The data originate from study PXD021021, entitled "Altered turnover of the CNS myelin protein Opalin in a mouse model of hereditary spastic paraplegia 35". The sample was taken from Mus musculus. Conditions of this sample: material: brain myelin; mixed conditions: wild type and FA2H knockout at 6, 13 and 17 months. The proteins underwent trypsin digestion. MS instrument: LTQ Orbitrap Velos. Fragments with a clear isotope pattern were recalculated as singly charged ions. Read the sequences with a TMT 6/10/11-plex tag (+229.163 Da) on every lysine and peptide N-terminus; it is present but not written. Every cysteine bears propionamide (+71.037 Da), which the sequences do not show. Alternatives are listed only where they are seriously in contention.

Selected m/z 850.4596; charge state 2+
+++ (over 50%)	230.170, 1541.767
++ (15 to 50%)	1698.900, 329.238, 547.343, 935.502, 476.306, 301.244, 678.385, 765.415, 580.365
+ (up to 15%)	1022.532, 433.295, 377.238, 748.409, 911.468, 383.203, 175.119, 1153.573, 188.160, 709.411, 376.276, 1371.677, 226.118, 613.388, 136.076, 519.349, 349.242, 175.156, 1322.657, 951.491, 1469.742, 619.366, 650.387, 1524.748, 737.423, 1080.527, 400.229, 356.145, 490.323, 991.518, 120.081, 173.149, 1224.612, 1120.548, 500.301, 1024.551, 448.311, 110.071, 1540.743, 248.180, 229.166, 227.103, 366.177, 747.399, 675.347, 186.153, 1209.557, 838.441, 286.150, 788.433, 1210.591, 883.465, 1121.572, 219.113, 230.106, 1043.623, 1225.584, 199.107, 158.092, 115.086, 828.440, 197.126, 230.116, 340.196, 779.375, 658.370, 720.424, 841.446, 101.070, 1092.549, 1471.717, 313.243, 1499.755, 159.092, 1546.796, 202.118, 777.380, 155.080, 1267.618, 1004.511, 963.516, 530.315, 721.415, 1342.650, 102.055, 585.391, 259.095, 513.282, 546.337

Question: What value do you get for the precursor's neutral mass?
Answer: Mass (neutral) 1698.905 Da, computed as (m/z − 1.00728) × 2.

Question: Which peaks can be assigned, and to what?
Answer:
376.276  y(1) +K
433.295  y(2) +G
580.365  y(3) +F
709.411  y(4) +E
935.502  y(6) +PE
1022.532  y(7) +S
1153.573  y(8) +M
1224.612  y(9) +A
1371.677  y(10) +F
329.238  b(1) +V
476.306  b(2) +F
547.343  b(3) +A
678.385  b(4) +M
765.415  b(5) +S
991.518  b(7) +PE
1120.548  b(8) +E
1267.618  b(9) +F
747.399  b(5)-H2O
301.244  a(1)
448.311  a(2)
519.349  a(3)
650.387  a(4)
737.423  a(5)
963.516  a(7)
841.446  prec-H2O²⁺
199.107  int. PE-CO
219.113  int. FA
227.103  int. PE
356.145  int. PEE
102.055  imm. E
120.081  imm. F
230.170  whole tag

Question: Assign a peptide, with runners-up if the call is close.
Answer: VFAMSPEEFGK [99%]

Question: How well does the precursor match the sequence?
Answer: By calculation the m/z is 850.4601, which means an error of -0.6 ppm.

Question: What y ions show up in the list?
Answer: y1, y2, y3, y4, y6, y7, y8, y9 and y10.

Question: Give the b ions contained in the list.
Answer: b1, b2, b3, b4, b5, b7, b8 and b9.

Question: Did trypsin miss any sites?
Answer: Count: 0.